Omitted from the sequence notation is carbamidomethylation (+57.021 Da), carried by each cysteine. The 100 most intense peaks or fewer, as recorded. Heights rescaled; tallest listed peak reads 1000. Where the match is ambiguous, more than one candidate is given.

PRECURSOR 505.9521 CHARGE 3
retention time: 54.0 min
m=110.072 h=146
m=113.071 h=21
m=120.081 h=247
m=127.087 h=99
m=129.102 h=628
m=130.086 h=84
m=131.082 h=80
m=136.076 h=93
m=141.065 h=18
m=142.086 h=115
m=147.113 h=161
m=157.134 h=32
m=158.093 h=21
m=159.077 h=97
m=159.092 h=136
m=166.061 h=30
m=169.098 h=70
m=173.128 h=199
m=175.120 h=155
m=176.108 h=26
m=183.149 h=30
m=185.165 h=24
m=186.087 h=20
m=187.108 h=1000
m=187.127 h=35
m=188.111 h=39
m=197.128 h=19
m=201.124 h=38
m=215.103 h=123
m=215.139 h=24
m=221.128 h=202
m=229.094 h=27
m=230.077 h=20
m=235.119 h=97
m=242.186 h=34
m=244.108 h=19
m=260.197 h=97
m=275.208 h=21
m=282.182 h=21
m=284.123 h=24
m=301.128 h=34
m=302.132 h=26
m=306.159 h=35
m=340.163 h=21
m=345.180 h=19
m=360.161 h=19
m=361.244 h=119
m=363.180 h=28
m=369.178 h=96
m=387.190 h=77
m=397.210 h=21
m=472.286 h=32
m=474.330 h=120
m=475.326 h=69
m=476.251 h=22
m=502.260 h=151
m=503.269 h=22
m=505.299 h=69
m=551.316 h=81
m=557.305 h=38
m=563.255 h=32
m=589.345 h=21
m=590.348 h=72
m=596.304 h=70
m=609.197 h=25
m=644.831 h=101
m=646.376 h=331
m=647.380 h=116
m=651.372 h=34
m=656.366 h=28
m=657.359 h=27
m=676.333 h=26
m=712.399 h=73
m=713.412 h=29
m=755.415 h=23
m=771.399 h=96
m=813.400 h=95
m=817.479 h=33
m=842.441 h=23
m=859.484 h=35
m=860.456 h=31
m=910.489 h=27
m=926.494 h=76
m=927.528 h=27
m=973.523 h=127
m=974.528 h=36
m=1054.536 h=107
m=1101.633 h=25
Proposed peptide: DVSIKNNVGDITIK
Probability correct: 0.99
Chemical formula: C65H114N18O23
Monoisotopic mass: 1514.8304 Da
Precursor error: +2.7 ppm
Bonds covered: 11 of 13
Organism: Streptococcus mutans
Measured neutral mass: 1514.834 Da
Residues whose order the peaks leave open: D1-V2, S3-I4
Explained peaks: y1-18 129.102 | y1-17 130.086 | y1 147.113 | a2 187.108 | a2 isotope 188.111 | b2 215.103 | y2-18 242.186 | y2 260.197 | b3-18 284.123 | y3 361.244 | GDIT internal 387.190 | b4-18 397.210 | y4 474.330 | y10^2+ 551.316 | y5 589.345 | y6 646.376 | y6 isotope 647.380 | y12^2+ 651.372 | b6 657.359 | b7 771.399 | y8 859.484 | y9 973.523 | y9 isotope 974.528 | y10 1101.633

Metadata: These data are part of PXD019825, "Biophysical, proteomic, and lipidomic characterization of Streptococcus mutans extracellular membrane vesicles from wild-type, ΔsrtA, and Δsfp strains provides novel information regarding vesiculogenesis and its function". Source species: Streptococcus mutans serotype C. Experimental condition: material: cytoplasmic membrane; medium: Terleckyj defined medium; genotype: srtA deletion. Proteolysis: trypsin. The mass spectrometer used for acquisition was Q Exactive HF.